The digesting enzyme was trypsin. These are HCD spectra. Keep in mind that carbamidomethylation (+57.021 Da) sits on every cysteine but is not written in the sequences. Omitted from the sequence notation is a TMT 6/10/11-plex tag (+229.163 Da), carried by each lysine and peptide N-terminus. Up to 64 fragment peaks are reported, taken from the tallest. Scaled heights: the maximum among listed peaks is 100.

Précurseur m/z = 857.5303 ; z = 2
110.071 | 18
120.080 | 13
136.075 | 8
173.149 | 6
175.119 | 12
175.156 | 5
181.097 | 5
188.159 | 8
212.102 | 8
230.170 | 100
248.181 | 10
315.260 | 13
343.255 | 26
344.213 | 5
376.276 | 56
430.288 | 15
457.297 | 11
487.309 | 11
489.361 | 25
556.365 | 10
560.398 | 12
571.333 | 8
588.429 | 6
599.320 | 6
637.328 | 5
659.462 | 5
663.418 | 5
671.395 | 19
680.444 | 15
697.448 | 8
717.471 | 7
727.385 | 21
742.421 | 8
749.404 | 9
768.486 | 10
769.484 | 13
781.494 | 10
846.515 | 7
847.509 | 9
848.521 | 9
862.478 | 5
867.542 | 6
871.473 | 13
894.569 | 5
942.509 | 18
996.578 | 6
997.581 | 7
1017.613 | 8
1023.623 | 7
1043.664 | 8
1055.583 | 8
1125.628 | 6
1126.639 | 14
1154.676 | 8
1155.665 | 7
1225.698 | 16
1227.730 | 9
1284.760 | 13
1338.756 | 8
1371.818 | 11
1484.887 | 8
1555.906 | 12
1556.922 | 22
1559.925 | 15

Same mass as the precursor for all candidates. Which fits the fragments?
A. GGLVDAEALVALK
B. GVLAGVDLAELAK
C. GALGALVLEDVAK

Answer: A (GGLVDAEALVALK). Counting the matched b and y ions gives 13 for A, 3 for B and 1 for C.

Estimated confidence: 0.99
Peaks accounted for: 376.28 y1 | 489.36 y2 | 560.40 y3 | 659.46 y4 | 1043.66 y8 | 344.21 b2 | 457.30 b3 | 556.37 b4 | 671.40 b5 | 871.47 b7 | 942.51 b8 | 1055.58 b9 | 1225.70 b11 | 571.33 y9-NH3^2+ | 848.52 p-H2O^2+ | 230.17 intact tag